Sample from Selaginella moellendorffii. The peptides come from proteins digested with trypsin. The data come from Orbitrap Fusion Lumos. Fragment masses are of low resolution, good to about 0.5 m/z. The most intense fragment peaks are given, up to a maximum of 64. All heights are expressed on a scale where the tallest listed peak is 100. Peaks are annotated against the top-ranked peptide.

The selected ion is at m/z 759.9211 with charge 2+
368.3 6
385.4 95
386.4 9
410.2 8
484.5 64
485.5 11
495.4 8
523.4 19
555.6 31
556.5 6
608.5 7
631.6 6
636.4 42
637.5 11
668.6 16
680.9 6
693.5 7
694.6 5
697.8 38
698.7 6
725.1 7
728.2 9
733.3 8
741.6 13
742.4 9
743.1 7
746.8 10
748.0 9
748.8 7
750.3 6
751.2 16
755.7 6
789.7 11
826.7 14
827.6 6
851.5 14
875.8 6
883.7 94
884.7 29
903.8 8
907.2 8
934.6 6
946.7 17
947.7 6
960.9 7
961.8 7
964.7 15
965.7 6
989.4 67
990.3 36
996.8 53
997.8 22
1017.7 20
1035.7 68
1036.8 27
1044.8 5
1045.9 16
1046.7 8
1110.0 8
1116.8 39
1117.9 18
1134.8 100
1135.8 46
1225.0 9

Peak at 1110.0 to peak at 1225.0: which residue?
The two peaks differ by 115.0; this matches aspartate (D), residue mass 115.0.

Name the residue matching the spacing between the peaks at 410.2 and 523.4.
The residue matching the gap of 113.2 is leucine or isoleucine (L/I), residue mass 113.1.

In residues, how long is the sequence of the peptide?
14 amino acid residues.

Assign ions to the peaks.
y(3)-NH3 368.3, y(3) 385.4, y(3) isotope 386.4, b(3) 410.2, y(4) 484.5, y(4) isotope 485.5, a(4) 495.4, b(4) 523.4, y(5) 555.6, y(5) isotope 556.5, a(5) 608.5, b(5) 636.4, b(5) isotope 637.5, y(6) 668.6, b(6) 693.5, precursor-H2O 2+ 751.2, y(7) 755.7, y(8) 826.7, y(8) isotope 827.6, b(8) 851.5, y(9) 883.7, y(9) isotope 884.7, b(9)-H2O 946.7, b(9)-H2O isotope 947.7, b(9) 964.7, b(9) isotope 965.7, y(10) 996.8, y(10) isotope 997.8, b(10)-H2O 1017.7, b(10) 1035.7, b(10) isotope 1036.8, y(11) 1110.0, b(11)-H2O 1116.8, b(11)-H2O isotope 1117.9, b(11) 1134.8, b(11) isotope 1135.8, y(12) 1225.0

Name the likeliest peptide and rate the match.
M[Oxidation]FDILGASLAVPLR [99%]

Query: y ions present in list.
y3, y4, y5, y6, y7, y8, y9, y10, y11 and y12.

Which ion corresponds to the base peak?
You are looking at b(11) at m/z 1134.8, which corresponds to the first 11 residues (MFDILGASLAV), charge 1+.